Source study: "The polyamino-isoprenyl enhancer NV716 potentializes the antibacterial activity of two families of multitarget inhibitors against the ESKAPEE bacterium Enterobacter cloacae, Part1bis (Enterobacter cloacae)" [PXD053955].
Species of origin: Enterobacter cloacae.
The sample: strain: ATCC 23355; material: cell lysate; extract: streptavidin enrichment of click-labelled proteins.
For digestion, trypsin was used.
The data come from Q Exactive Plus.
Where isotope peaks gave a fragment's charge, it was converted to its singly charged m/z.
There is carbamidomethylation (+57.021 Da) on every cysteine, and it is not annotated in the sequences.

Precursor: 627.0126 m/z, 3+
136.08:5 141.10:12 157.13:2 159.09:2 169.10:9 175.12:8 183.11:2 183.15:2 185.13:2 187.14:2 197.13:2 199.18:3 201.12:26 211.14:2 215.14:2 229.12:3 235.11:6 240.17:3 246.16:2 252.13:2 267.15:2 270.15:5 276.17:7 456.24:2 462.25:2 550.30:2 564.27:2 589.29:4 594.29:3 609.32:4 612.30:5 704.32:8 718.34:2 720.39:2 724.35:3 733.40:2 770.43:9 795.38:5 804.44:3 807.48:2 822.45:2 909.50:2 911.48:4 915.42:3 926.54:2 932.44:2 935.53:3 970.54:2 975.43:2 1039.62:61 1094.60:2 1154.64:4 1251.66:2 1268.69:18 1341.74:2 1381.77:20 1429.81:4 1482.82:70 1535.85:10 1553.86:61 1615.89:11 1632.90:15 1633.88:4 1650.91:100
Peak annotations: 175.12 is y1 +R; 246.16 is y2 +A; 770.43 is y6; 926.54 is y7 +R; 1039.62 is y8 +I; 1154.64 is y9 +D; 1268.69 is y10 +N; 1381.77 is y11 +L; 1482.82 is y12 +T; 1553.86 is y13 +A; 1650.91 is y14 +P; 229.12 is b2 +DL; 1633.88 is b14; 1251.66 is y10-NH3; 733.40 is y12-NH3^2; 1535.85 is y13-H2O; 1632.90 is y14-H2O; 201.12 is a2; 141.10 is internal PA-CO; 169.10 is internal PA; 183.15 is internal LP-CO; 187.14 is internal TL-CO; 197.13 is internal TL-H2O; 211.14 is internal LP; 215.14 is internal TL; 252.13 is internal PAT-H2O; 270.15 is internal PAT; 456.24 is internal LNDI; 612.30 is internal PATLND; 159.09 is immonium W
Call: DLPATLNDIRPQLWAR
How sure: 99%
Close rivals: -
PTMs: none
Monoisotopic mass: 1878.0112 Da
Explained intensity: 81%
Backbone bonds with an ion: 11 of 15
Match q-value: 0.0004
Order not shown by the fragments: D1-L2, P11-W14